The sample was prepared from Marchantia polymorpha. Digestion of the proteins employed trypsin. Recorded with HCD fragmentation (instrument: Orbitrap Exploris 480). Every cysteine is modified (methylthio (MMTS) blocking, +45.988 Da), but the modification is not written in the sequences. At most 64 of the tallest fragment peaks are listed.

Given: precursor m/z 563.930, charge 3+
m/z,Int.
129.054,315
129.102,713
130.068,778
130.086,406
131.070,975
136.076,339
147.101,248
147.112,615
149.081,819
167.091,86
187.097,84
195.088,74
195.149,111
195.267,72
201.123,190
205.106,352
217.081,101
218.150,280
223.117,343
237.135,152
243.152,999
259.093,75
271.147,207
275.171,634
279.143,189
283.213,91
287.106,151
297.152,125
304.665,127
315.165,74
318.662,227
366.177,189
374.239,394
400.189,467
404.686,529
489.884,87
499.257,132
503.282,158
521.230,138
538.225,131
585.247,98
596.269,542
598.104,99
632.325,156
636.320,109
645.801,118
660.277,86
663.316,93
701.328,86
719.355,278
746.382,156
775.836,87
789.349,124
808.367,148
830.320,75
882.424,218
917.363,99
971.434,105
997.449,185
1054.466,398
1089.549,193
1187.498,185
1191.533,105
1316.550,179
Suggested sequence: (+26)-LMEVHGDYSEEVGAK, probability 90%
Modified residues: an acetaldehyde adduct on the N-terminus; Bonds covered: 14 of 14; Measured neutral mass: 1688.768 Da; Order not shown by the fragments: none
Assignments: y1 +K (147.11) | y2 +A (218.15) | y3 +G (275.17) | y4 +V (374.24) | y5 +E (503.28) | y6 +E (632.33) | y7 +S (719.36) | y8 +Y (882.42) | y9 +D (997.45) | y10 +G (1054.47) | y11 +H (1191.53) | y11^2+ (596.27) | y12^2+ +V (645.80) | y14^2+ +ME (775.84) | b2 +(+26)-LM (271.15) | b3 +E (400.19) | b4 +V (499.26) | b5 +H (636.32) | b5^2+ (318.66) | b7 +GD (808.37) | b7^2+ (404.69) | b8 +Y (971.43) | b10 +SE (1187.50) | b11 +E (1316.55) | y1-H2O (129.10) | y1-NH3 (130.09) | y2-NH3 (201.12) | b10-H2O^2+ (585.25) | a2 (243.15) | HG-CO internal (167.09) | HG internal (195.09) | SE internal (217.08) | VH internal (237.14) | EE internal (259.09) | EVH internal (366.18) | imm Y (136.08)